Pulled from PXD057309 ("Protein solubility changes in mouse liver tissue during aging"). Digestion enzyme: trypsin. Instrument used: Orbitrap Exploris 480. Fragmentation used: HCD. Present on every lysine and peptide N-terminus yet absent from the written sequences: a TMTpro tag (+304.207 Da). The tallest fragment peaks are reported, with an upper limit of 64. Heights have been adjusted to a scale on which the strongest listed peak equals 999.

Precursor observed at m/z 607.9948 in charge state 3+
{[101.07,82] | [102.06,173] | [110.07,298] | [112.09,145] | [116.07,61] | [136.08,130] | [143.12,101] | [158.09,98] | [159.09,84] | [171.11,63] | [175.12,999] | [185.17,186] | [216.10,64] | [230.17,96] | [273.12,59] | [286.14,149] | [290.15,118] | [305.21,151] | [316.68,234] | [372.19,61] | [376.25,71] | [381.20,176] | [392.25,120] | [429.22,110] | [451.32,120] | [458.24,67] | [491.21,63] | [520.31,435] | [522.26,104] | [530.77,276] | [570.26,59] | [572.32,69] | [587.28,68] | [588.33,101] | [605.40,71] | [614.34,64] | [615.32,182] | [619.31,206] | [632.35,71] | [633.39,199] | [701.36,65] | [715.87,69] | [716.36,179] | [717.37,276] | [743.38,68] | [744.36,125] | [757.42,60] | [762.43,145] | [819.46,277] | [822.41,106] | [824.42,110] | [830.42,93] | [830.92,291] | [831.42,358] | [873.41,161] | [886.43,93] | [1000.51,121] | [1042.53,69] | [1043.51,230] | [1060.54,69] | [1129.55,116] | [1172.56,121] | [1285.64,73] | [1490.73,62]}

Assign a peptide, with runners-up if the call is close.
  SQLEGLEESVRDR | 99%

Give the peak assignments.
imm(Q) at 101.07 | imm(E) at 102.06 | imm(R-NH3) at 112.09 | int GL-CO at 143.12 | y1-NH3 at 158.09 | int GL at 171.11 | y1 at 175.12 | y2-NH3 at 273.12 | y2 at 290.15 | cleaved tag at 305.21 | y5 2+ at 316.68 | y6-H2O 2+ at 372.19 | y6 2+ at 381.20 | b1 at 392.25 | y3-NH3 at 429.22 | int SVRD at 458.24 | b2 at 520.31 | y9-NH3 2+ at 522.26 | y9 2+ at 530.77 | a3 at 605.40 | y5-H2O at 614.34 | y5-NH3 at 615.32 | y5 at 632.35 | b3 at 633.39 | y12 2+ at 715.87 | y6-H2O at 743.38 | y6-NH3 at 744.36 | b4 at 762.43 | b5 at 819.46 | y7-NH3 at 873.41 | y9-H2O at 1042.53 | y9-NH3 at 1043.51 | y9 at 1060.54 | y10-NH3 at 1172.56 | y11-NH3 at 1285.64

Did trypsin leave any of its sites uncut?
1; cleavage was missed after R11.

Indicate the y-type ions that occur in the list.
y1, y2, y5, y6, y9 and y12.

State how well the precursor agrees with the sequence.
That is an error of +4.0 ppm, since the calculated m/z is 607.9924.

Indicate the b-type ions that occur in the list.
b1, b2, b3, b4 and b5.